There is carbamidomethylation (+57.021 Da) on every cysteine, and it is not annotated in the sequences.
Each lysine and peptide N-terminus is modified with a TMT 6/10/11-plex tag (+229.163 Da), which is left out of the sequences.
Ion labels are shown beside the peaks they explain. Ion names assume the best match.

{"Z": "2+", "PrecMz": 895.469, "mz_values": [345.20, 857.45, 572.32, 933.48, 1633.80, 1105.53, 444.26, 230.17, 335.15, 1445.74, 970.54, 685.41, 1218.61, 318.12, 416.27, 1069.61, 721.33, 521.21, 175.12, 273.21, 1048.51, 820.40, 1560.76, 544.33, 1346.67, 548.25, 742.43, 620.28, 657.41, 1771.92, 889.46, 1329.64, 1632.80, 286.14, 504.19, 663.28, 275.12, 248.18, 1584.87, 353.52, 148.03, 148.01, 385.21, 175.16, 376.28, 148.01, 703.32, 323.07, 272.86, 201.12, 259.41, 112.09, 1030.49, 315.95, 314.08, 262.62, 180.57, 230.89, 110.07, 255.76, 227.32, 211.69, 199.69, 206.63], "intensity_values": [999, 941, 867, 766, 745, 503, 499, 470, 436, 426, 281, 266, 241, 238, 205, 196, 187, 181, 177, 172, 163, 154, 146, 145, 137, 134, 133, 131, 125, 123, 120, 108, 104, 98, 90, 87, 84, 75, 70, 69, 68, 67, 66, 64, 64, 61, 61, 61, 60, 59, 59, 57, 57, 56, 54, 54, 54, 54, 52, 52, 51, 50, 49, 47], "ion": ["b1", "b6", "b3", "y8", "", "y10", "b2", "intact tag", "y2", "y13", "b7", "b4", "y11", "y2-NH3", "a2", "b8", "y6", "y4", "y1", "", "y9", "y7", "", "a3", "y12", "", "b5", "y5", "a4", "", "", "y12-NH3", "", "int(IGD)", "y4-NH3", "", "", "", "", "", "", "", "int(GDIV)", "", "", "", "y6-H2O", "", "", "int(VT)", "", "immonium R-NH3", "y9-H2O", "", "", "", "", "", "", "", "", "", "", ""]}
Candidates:
- DVQIGDIVTVGECR, probability 0.99
Mods: only the fixed ones; Elemental formula: C72[13C]4H129N20[15N]O26S; Calculated mass: 1788.9243 Da; Matched intensity: 76%; Backbone bonds with an ion: 12 of 13; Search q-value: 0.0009; Precursor neutral mass: 1788.923 Da; Residues the ladder does not order: G11-E12

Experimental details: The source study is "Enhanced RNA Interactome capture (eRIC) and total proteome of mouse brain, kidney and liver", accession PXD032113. The sample comes from Mus musculus. Cleavage enzyme: trypsin. These spectra were measured on Orbitrap Fusion Lumos.